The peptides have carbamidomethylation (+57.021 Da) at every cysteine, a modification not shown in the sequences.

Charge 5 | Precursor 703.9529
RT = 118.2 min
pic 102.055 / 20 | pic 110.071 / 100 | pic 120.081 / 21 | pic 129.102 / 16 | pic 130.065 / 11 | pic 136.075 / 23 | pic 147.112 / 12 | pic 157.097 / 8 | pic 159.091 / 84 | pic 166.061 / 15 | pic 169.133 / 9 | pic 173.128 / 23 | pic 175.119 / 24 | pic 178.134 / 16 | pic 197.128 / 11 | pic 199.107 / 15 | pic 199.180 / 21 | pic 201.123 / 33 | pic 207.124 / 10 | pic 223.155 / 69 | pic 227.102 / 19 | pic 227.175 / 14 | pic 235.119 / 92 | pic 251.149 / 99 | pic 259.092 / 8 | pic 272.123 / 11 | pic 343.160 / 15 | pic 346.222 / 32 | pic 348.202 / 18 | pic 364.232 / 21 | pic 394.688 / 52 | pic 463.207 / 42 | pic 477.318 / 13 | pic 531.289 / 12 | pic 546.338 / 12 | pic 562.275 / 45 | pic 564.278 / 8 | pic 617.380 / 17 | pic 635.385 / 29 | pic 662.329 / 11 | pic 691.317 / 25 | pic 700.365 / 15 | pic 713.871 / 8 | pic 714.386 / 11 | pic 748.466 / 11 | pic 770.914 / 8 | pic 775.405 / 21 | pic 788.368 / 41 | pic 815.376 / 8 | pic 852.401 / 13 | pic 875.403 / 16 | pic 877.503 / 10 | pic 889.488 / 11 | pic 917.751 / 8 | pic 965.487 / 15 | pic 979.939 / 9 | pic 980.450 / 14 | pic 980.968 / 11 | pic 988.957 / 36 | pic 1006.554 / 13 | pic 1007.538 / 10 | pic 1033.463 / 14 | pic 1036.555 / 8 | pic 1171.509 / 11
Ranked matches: {"HLILSAIEEWPHIPVVMHQDHGTSPEVCQR": "99%"}
PTMs: only the fixed ones | Formula: C155H239N45O45S2 | Calculated mass: 3514.7238 Da | Error: +1.2 ppm | Intensity explained: 78% | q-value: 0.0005 | Neutral mass: 3514.728 Da
Matched peaks: Imm-E (102.06), Imm-H (110.07), Imm-W (159.09), internal PV-CO (169.13), internal LS-CO (173.13), y1 (175.12), internal PV (197.13), internal PE-CO (199.11), internal LI-CO (199.18), internal LS (201.12), internal PH-CO (207.12), a2 (223.16), internal PE (227.10), internal LI (227.18), internal PH (235.12), b2 (251.15), internal EE (259.09), internal GTSP (343.16), b3-H2O (346.22), internal PHI (348.20), b3 (364.23), y6^2 (394.69), y3 (463.21), b4 (477.32), b5-H2O (546.34), y4 (562.28), b6-H2O (617.38), b6 (635.39), y5 (691.32), b12^2 (713.87), b7 (748.47), y6 (788.37), y7 (875.40), b8 (877.50), y17-H2O^2 (979.94), y17-NH3^2 (980.45), y17^2 (988.96), b9 (1006.55), y9 (1033.46)

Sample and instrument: Digest: trypsin. How were the spectra acquired? On Q Exactive, using HCD.